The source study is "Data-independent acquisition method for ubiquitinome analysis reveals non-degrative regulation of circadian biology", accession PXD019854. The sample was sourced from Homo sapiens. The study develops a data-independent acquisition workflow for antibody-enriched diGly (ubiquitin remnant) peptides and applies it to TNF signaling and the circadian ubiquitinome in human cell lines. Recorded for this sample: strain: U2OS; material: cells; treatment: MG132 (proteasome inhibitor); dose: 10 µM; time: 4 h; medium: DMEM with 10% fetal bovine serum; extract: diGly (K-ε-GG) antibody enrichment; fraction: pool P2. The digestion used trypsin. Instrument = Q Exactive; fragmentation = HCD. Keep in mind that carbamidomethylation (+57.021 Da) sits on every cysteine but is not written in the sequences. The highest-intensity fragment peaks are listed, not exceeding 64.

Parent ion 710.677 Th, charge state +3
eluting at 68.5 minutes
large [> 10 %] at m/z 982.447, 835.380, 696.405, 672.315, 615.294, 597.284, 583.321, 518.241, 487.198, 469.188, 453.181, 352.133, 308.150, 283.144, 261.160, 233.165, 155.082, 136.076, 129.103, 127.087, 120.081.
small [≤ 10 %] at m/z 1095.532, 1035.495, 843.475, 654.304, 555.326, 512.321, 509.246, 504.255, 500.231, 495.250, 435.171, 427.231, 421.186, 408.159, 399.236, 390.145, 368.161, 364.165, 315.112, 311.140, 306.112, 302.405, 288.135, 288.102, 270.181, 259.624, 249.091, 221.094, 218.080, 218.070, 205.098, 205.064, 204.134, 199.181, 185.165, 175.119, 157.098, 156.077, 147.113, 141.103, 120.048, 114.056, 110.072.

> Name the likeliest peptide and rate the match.
FGM[Oxidation]TPSK[GG]GVLFYGPPGCGK
Assignment confidence: near certain, 99%

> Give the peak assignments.
ion	m/z
y1	147.113
y2	204.134
y3	364.165
y4	421.186
y5	518.241
y5^2	259.624
y6	615.294
y6^2	308.150
y7	672.315
y8	835.380
y9	982.447
y10	1095.532
b2	205.098
b3	352.133
b4	453.181
b9	1035.495
y1-18	129.103
b3-64	288.135
b4-18	435.171
b9-18^2	509.246
internal GP-28	127.087
internal GP	155.082
internal GV	157.098
internal GM[Oxidation]	205.064
internal YG	221.094
internal LF-28	233.165
internal M[Oxidation]T	249.091
internal LF	261.160
internal GVL	270.181
internal FY-28	283.144
internal GM[Oxidation]T-18	288.102
internal GM[Oxidation]T	306.112
internal FY	311.140
internal PGC	315.112
internal FYG	368.161
internal K[GG]GV	399.236
internal PSK[GG]	427.231
internal PPGCG	469.188
internal K[GG]GVL	512.321
internal PSK[GG]GV	583.321
internal PSK[GG]GVL	696.405
immonium F	120.081
immonium Y	136.076

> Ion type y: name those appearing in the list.
y1, y2, y3, y4, y5, y6, y7, y8, y9 and y10.